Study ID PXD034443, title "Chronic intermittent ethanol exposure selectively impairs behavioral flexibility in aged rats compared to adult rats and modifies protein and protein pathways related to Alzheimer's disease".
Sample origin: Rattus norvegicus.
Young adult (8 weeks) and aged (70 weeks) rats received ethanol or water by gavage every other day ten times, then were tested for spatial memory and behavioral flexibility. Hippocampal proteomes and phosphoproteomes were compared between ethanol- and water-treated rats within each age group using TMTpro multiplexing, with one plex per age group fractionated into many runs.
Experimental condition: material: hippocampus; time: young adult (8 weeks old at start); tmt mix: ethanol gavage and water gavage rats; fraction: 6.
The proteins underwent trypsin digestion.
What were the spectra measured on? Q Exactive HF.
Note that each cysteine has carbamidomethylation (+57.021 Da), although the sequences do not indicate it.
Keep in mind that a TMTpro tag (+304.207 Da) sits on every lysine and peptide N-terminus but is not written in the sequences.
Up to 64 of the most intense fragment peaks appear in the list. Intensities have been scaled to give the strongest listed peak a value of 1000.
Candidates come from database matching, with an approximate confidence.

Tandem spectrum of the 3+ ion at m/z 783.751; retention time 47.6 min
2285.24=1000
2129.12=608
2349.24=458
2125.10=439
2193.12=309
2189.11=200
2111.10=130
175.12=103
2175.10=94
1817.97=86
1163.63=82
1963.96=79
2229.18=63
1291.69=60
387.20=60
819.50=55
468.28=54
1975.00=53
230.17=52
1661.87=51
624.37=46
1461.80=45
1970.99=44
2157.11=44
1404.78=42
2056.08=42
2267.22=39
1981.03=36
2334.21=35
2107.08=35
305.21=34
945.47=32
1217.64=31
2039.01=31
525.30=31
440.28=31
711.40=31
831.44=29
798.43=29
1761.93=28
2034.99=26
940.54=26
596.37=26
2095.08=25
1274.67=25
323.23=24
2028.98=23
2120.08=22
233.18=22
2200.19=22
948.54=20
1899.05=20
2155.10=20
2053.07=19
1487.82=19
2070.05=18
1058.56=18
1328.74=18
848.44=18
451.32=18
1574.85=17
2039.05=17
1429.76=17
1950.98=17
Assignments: 175.12 -> y1 | 387.20 -> y3 | 819.50 -> y4 | 948.54 -> y5 | 1163.63 -> y7 | 1291.69 -> y8 | 1404.78 -> y9 | 468.28 -> b1 | 525.30 -> b2 | 624.37 -> b3 | 711.40 -> b4 | 798.43 -> b5 | 945.47 -> b6 | 1058.56 -> b7 | 1274.67 -> y8-NH3 | 1487.82 -> y10-CH4SO | 1574.85 -> y11-CH4SO | 1661.87 -> y12-CH4SO | 1817.97 -> y14-CH4SO | 1899.05 -> b12-CH4SO | 2157.11 -> b14-H2O | 440.28 -> a1 | 596.37 -> a3 | 2349.24 -> precursor | 305.21 -> tag ion
Assignment: YGVSSM[Oxidation]IQSQEKPDR
Posterior probability: 99%
Matched intensity: 28%
Cleavages seen: 12 of 14
Protein's organism: Rattus norvegicus
Observed mass: 2348.231 Da
Stretches of unproven order: S9-Q10, P13-D14